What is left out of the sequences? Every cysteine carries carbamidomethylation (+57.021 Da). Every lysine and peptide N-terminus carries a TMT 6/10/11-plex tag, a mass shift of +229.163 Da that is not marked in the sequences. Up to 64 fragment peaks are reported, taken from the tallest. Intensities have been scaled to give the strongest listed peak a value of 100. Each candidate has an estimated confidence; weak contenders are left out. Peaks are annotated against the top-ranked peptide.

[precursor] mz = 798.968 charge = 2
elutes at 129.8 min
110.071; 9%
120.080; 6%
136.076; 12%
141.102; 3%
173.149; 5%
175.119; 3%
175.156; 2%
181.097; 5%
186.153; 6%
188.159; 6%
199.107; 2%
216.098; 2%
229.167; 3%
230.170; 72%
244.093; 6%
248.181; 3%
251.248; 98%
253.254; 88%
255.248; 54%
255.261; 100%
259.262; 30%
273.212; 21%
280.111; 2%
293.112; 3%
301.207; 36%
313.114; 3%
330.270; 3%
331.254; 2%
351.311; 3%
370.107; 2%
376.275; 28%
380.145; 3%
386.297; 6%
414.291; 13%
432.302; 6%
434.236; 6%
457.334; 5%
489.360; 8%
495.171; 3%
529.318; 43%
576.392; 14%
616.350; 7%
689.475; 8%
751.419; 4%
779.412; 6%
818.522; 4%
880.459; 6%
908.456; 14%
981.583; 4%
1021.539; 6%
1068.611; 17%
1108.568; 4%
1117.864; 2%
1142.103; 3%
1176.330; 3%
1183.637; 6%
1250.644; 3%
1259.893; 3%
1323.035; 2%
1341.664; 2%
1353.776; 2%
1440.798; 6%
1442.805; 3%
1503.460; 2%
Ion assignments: 136.076 is Y immonium, 230.170 is intact tag, 273.212 is a1, 301.207 is b1, 376.275 is y1, 380.145 is internal SYE, 386.297 is a2, 414.291 is b2, 489.360 is y2, 495.171 is internal N[+0.9840]SYE, 529.318 is b3, 576.392 is y3, 616.350 is b4, 689.475 is y4, 751.419 is a5, 779.412 is b5, 818.522 is y5, 880.459 is a6, 908.456 is b6, 981.583 is y6, 1021.539 is b7, 1068.611 is y7, 1108.568 is b8, 1183.637 is y8
Leading candidate: ALN[+0.9840]SYELSIK (near certain, 99%)
Molecular formula: C67[13C]8H123N13[15N]2O22 | Calculated monoisotopic mass: 1595.9176 Da | Explained intensity: 41% | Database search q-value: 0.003 | Protein's organism: Mytilus galloprovincialis | Measured neutral mass: 1595.921 Da

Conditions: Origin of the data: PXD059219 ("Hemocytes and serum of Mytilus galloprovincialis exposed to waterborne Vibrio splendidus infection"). Sample source (organism): Mytilus galloprovincialis. The sample: run type: fraction series; material: hemocytes; tmt mix: 5 control and 5 Vibrio splendidus infected pools; fraction: high pH fraction 5. Proteins were digested with trypsin. The peptides were measured on LTQ Orbitrap Elite.